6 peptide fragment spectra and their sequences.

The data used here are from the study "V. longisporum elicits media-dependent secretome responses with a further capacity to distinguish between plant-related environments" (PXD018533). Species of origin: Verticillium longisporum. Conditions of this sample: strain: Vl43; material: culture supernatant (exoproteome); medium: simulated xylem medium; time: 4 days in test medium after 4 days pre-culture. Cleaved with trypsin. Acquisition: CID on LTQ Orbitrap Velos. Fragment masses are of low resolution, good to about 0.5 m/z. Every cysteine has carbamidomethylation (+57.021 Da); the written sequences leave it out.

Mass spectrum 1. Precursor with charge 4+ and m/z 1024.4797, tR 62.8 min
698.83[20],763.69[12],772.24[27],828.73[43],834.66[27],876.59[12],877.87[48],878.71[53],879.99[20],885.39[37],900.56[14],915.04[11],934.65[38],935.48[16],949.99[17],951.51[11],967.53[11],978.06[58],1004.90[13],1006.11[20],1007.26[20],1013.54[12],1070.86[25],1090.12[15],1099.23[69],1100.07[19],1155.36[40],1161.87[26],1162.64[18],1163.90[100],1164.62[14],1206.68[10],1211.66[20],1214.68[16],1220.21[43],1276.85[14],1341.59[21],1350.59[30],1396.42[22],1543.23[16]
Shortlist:
- TCDTDADTGSDSAVFILENGASISNVIIGSNQLEGVHCK, 0.90
Mods: only the fixed ones; Precursor mass error: +1.3 ppm; Intensity explained: 66%; Backbone bonds with an ion: 12 of 38; Stretches of unproven order: T1-T4, D5-V14, N19-G20, N25-I27, I28-K39
Ion assignments:
* 1341.59 = y12
* 834.66 = y15(2+)
* 877.87 = y16(2+)
* 934.65 = y17(2+)
* 978.06 = y18(2+)
* 1013.54 = y19(2+)
* 1099.23 = y21(2+)
* 1163.90 = y22(2+)
* 1220.21 = y23(2+)
* 1276.85 = y24(2+)
* 1350.59 = y25(2+)
* 900.56 = y25(3+)
* 1206.68 = y35(3+)
* 1396.42 = b14
* 698.83 = b14(2+)
* 828.73 = b16(2+)
* 885.39 = b17(2+)
* 949.99 = b18(2+)
* 1070.86 = b21(2+)
* 1214.68 = b24(2+)
* 1090.12 = y21-H2O(2+)
* 1007.26 = b19(2+) or b10-NH3

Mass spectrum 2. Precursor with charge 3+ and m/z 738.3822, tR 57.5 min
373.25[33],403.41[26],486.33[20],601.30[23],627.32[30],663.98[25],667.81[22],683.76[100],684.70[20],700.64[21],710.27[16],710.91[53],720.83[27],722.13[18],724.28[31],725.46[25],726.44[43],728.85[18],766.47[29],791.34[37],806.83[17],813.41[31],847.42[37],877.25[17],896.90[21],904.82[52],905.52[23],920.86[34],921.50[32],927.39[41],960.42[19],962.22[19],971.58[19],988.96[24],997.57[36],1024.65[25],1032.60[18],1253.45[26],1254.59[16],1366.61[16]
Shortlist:
- GAGAESVQIDEPVLVFDLPEK, 0.90
Mods: none; Precursor mass error: -0.7 ppm; Intensity explained: 40%; Backbone bonds with an ion: 6 of 20; Stretches of unproven order: G1-I9, D10-V13, V15-F16, P19-K21
Ion assignments:
* 373.25 = y3
* 486.33 = y4
* 601.30 = y5
* 847.42 = y7
* 813.41 = b9
* 1253.45 = b13
* 627.32 = b13(2+)
* 1366.61 = b14
* 683.76 = b14(2+)
* 806.83 = b16(2+)
* 920.86 = b18(2+)
* 905.52 = y16-H2O(2+)
* 724.28 = b15-H2O(2+)
* 960.42 = y8 or b19-H2O(2+)
* 1254.59 = b13 isotope

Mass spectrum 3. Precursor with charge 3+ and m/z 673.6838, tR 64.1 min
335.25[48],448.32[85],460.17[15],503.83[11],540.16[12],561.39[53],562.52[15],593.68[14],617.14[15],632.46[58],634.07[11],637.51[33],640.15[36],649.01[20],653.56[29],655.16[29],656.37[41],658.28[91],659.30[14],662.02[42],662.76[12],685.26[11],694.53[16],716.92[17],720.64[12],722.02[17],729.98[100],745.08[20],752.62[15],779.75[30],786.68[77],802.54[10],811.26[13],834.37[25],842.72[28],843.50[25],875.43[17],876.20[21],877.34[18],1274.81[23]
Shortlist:
- AFTGPLAPFNEELALLCR, 0.90
Mods: only the fixed ones; Precursor mass error: +0.0 ppm; Intensity explained: 42%; Backbone bonds with an ion: 6 of 17; Stretches of unproven order: A1-L6, A7-E12, C17-R18
Ion assignments:
* 335.25 = y2
* 448.32 = y3
* 561.39 = y4
* 632.46 = y5
* 716.92 = y12(2+)
* 1274.81 = b12
* 694.53 = b13(2+)
* 729.98 = b14(2+)
* 786.68 = b15(2+)
* 562.52 = y4 isotope

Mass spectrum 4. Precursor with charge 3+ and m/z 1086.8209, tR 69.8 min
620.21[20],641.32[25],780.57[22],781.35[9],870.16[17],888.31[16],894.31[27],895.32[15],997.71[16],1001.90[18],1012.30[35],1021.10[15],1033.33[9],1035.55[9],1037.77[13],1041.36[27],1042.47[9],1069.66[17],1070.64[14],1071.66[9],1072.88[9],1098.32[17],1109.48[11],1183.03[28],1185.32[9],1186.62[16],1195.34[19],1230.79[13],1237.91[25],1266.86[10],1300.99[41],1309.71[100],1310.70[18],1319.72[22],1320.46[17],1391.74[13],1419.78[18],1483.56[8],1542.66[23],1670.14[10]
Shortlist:
- (-17.03)-QIPVGYSAADISANIWQAADYFNCGSDDAR, 0.90
Mods: cyclisation to pyroglutamate on the N-terminus; Precursor mass error: +1.5 ppm; Intensity explained: 61%; Backbone bonds with an ion: 12 of 29; Stretches of unproven order: Q1-V4, G5-Y6, S7-A8, D10-I11, N14-I15, W16-Y21, N23-C24, G25-A29
Ion assignments:
* 620.21 = y6
* 894.31 = y8
* 1041.36 = y9
* 888.31 = y15(2+)
* 1001.90 = y17(2+)
* 1037.77 = y18(2+)
* 1195.34 = y21(2+)
* 1230.79 = y22(2+)
* 1309.71 = y24(2+)
* 1419.78 = y26(2+)
* 641.32 = b6
* 1098.32 = b11
* 1483.56 = b15
* 1109.48 = b21(2+)
* 1183.03 = b22(2+)
* 1320.46 = b24(2+)
* 1542.66 = b29(2+)
* 1300.99 = y24-H2O(2+) or y24-NH3(2+)
* 895.32 = y8 isotope
* 1042.47 = y9 isotope

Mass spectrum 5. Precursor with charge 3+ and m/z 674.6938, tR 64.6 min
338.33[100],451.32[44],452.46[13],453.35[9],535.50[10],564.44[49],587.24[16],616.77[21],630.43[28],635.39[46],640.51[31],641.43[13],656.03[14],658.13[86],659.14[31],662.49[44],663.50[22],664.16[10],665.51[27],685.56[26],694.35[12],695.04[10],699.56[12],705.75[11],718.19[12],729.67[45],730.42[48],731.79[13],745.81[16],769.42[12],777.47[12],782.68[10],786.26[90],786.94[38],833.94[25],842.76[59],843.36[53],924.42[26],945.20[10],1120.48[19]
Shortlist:
- AFTGPLAPFNEELAILYR, 0.90
Mods: none; Precursor mass error: -1.3 ppm; Intensity explained: 63%; Backbone bonds with an ion: 8 of 17; Stretches of unproven order: A1-L6, P8-F9, N10-L13
Ion assignments:
* 338.33 = y2
* 451.32 = y3
* 564.44 = y4
* 635.39 = y5
* 1120.48 = y9
* 718.19 = y12(2+)
* 587.24 = b6
* 658.13 = b7
* 694.35 = b13(2+)
* 729.67 = b14(2+)
* 786.26 = b15(2+)
* 842.76 = b16(2+)
* 924.42 = b17(2+)
* 685.56 = b13-H2O(2+)
* 777.47 = b15-H2O(2+)
* 833.94 = b16-H2O(2+)
* 630.43 = a7
* 452.46 = y3 isotope
* 659.14 = b7 isotope

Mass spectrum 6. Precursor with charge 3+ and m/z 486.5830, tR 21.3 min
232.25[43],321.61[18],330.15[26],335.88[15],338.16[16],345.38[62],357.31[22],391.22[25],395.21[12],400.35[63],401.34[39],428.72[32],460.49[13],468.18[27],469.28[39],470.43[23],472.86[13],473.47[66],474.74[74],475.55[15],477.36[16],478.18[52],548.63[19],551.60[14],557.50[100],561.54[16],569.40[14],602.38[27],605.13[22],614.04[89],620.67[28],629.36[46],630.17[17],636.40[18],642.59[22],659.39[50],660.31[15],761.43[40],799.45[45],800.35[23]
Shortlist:
- DDLEAIAAEARAGR, 0.90
Mods: none; Precursor mass error: +0.1 ppm; Intensity explained: 30%; Backbone bonds with an ion: 3 of 13; Stretches of unproven order: D1-A8, E9-A12
Ion assignments:
* 232.25 = y2
* 659.39 = y6
* 799.45 = b8
* 400.35 = b8(2+)
* 614.04 = b12(2+)
* 642.59 = b13(2+)
* 391.22 = b8-H2O(2+)
* 569.40 = b11-H2O(2+)
* 660.31 = y6 isotope
* 800.35 = b8 isotope